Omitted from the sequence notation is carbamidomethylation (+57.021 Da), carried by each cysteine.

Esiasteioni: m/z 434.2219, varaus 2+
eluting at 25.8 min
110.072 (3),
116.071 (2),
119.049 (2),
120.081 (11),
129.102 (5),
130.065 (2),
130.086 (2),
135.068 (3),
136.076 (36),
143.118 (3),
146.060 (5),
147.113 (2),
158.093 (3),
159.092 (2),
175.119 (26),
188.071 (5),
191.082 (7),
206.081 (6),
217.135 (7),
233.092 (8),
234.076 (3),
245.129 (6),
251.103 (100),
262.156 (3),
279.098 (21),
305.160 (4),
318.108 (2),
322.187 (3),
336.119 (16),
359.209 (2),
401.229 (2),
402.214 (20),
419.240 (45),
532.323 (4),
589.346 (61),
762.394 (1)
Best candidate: DYGLPFR, confident
Mods: none | Chemical formula: C41H58N10O11 | Theoretical neutral mass: 866.4287 Da | Explained intensity: 85% | Bond coverage: 5 of 6 | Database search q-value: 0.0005 | Residues whose order the peaks leave open: D1-Y2
Fragment annotation: {"120.081": "immonium F", "136.076": "immonium Y", "158.093": "y1-NH3", "175.119": "y1", "217.135": "internal PF-CO", "245.129": "internal PF", "251.103": "a2", "279.098": "b2", "305.160": "y2-NH3", "318.108": "b3-H2O", "322.187": "y2", "336.119": "b3", "401.229": "y3-H2O", "402.214": "y3-NH3", "419.240": "y3", "532.323": "y4", "589.346": "y5"}

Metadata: Enzymatic digestion was performed using trypsin. Instrument: Q Exactive.